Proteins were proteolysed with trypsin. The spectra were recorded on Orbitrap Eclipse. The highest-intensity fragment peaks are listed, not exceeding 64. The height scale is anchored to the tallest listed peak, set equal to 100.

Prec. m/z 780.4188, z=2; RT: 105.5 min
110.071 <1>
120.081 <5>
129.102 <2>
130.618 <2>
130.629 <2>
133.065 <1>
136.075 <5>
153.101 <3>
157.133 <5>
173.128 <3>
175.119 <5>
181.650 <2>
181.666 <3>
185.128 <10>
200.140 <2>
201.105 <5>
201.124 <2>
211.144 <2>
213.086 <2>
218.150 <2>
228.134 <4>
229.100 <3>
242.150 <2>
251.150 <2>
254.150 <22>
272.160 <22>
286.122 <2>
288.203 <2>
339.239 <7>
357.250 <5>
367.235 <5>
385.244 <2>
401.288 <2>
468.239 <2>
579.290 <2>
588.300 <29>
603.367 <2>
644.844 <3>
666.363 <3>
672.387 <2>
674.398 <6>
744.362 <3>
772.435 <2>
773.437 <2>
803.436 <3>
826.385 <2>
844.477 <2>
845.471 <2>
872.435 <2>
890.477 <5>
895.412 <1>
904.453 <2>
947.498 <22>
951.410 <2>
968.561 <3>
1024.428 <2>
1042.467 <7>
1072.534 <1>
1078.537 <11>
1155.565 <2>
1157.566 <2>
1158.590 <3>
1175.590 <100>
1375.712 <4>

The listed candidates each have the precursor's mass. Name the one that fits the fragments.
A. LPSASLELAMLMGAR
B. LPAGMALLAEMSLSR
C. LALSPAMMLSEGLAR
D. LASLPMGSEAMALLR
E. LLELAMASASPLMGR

Candidate D. The b and y ion matches total 2 for A, 2 for B, 7 for C, 16 for D and 1 for E.

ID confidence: secure
Fragment assignments: 175.119 y(1), 288.203 y(2), 401.288 y(3), 603.367 y(5), 674.398 y(6), 803.436 y(7), 890.477 y(8), 947.498 y(9), 1078.537 y(10), 1175.590 y(11), 588.300 y(11) 2+, 644.844 y(12) 2+, 1375.712 y(13), 185.128 b(2), 272.160 b(3), 385.244 b(4), 1157.566 y(11)-H2O, 579.290 y(11)-H2O 2+, 254.150 b(3)-H2O, 367.235 b(4)-H2O, 157.133 a(2), 357.250 a(4), 173.128 internal SL-CO, 201.105 internal PM-CO, 201.124 internal SL, 211.144 internal LP, 229.100 internal PM, 286.122 internal PMG